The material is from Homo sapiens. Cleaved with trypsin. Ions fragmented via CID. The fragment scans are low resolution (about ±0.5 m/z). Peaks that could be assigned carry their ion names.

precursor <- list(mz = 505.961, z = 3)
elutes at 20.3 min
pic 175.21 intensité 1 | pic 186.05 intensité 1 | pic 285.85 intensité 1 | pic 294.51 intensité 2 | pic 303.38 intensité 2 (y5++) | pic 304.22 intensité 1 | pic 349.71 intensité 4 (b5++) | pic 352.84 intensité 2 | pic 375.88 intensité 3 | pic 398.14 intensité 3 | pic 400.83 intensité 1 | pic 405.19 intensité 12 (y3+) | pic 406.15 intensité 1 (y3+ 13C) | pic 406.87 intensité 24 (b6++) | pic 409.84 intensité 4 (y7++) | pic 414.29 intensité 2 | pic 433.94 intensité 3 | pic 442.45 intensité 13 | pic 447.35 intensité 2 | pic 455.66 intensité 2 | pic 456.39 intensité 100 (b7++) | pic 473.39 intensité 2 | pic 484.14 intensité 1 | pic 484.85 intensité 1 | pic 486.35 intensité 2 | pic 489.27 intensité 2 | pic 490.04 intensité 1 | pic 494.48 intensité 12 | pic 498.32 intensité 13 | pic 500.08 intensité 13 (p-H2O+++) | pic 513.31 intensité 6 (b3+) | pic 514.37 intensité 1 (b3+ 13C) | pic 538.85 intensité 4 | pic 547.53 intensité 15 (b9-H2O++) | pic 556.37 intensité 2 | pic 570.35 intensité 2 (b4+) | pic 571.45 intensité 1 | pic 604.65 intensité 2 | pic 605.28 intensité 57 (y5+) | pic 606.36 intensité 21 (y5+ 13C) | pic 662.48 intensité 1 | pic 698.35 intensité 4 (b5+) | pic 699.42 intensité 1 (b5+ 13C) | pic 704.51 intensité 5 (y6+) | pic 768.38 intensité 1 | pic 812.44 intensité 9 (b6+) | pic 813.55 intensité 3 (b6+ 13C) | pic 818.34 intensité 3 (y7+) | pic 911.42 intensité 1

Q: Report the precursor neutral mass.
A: M = (m/z − 1.00728) × 3 = 1514.861 Da.

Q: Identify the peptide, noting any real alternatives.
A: (tmt)-IAVGQNVTVTER (secure)

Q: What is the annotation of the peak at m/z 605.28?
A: The identity of the m/z 605.28 peak is y5+: the last 5 residues (TVTER), charge 1+.

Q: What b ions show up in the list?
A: b3, b4, b5, b6 and b7.

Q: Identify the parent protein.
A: Desmoglein-2 (DSG2, Q14126), residues 1038 to 1049.